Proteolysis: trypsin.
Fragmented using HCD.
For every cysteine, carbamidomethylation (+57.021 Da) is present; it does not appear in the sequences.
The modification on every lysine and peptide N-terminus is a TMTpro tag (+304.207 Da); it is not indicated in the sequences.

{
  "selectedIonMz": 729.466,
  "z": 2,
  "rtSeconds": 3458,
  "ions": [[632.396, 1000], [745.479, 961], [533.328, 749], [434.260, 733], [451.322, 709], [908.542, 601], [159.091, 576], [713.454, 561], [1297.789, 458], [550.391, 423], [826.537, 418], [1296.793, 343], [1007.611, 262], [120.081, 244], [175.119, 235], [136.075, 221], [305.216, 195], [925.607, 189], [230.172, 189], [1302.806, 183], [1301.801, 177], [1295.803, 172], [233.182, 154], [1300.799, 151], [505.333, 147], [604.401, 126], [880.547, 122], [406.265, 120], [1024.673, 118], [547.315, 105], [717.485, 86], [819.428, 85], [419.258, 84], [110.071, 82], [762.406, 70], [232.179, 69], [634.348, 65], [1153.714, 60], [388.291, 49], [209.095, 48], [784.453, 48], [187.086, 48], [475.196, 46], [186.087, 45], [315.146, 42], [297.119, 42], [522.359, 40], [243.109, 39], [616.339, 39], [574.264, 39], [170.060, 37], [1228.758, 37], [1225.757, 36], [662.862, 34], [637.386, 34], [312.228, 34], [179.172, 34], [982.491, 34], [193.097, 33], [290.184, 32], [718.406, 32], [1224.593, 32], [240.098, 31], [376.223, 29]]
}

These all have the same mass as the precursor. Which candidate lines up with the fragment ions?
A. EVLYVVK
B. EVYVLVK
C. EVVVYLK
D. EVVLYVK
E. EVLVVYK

Candidate D: EVVLYVK. Match counts for b and y ions: 8 for A, 8 for B, 8 for C, 12 for D and 8 for E.

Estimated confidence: 99%
Peaks accounted for: 632.396 b3; 745.479 b4; 533.328 b2; 434.260 b1; 451.322 y1; 908.542 b5; 713.454 y3; 550.391 y2; 826.537 y4; 1007.611 b6; 136.075 Y immonium; 305.216 cleaved tag; 925.607 y5; 505.333 a2; 604.401 a3; 880.547 a5; 406.265 a1; 1024.673 y6; 717.485 a4; 312.228 internal VVL; 376.223 internal VLY